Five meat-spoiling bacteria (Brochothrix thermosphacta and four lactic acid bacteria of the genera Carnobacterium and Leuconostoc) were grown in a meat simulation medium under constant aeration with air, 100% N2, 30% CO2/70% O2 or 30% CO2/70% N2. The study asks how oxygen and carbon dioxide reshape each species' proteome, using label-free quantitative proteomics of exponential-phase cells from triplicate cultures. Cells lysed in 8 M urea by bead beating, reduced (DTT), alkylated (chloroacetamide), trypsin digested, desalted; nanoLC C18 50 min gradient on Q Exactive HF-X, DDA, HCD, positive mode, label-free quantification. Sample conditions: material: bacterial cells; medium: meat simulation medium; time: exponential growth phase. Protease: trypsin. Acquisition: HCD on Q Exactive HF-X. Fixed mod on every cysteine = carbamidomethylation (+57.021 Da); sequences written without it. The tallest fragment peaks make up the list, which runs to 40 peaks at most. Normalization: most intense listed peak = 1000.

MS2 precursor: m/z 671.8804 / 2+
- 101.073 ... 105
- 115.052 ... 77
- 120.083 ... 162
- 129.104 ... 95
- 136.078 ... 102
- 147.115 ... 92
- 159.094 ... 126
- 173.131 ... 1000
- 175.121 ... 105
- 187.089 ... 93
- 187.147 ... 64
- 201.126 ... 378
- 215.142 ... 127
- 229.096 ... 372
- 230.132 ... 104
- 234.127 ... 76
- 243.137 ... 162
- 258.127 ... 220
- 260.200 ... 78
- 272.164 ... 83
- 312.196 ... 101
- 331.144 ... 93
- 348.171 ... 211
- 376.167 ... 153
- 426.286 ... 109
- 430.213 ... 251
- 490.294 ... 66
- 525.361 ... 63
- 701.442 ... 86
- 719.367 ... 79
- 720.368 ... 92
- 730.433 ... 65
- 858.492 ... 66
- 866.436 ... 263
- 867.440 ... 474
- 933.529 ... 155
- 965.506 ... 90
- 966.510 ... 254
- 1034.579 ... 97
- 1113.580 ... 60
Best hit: LELEQSINQLR
Conf.: 0.90
Elemental formula: C57H99N17O20
Cleavages seen: 4 of 10
Order taken from the database: L1-E2, L3-E4, S6-L10
Peak labels:
y_1 175.121
y_6 730.433
y_7 858.492
b_2 243.137
a_2 215.142